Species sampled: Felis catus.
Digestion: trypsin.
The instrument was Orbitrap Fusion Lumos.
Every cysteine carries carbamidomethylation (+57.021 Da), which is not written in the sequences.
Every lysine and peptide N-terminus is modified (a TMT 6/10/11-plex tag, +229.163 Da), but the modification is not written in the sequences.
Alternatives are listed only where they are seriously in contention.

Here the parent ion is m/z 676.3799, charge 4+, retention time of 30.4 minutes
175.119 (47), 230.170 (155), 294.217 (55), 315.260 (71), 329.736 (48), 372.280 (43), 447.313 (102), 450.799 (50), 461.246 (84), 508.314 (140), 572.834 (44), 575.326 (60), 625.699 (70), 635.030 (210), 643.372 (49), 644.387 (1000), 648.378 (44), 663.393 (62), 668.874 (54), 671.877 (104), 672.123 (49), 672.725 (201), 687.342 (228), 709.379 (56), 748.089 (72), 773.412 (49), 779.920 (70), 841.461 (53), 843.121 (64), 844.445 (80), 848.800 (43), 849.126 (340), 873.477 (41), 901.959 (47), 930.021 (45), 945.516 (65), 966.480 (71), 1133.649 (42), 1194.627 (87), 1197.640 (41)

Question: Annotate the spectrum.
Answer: y1 +R 175.12, y4 +ATN 461.25, y6 +PE 687.34, y9++ +QKI 643.37, y12++ +GSE 779.92, y13++ +E 844.45, y14++ +D 901.96, y15++ +E 966.48, b1++ +K 294.22, b2++ +A 329.74, b4++ +IE 450.80, b5++ +D 508.31, b6++ +E 572.83, b9++ +GSE 709.38, b10++ +Q 773.41, b11+++ +K 635.03, b12+++ +I 672.73, b14+++ +PE 748.09, prec-H2O++++ 671.88, prec-NH3++++ 672.12, intact tag 230.17

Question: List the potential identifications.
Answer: {"KAIEDEGSEQKIPEATNR": "secure"}

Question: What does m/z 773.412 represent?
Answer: m/z 773.412 = b10++; the first 10 residues (KAIEDEGSEQ), charge 2+.

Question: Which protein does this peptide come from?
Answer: Serpin family C member 1 (SERPINC1, A0ABI7WBG2), residues 106 to 123.

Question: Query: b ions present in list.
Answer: b1, b2, b4, b5, b6, b9, b10, b11, b12 and b14.

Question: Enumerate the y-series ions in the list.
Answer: y1, y4, y6, y9, y12, y13, y14 and y15.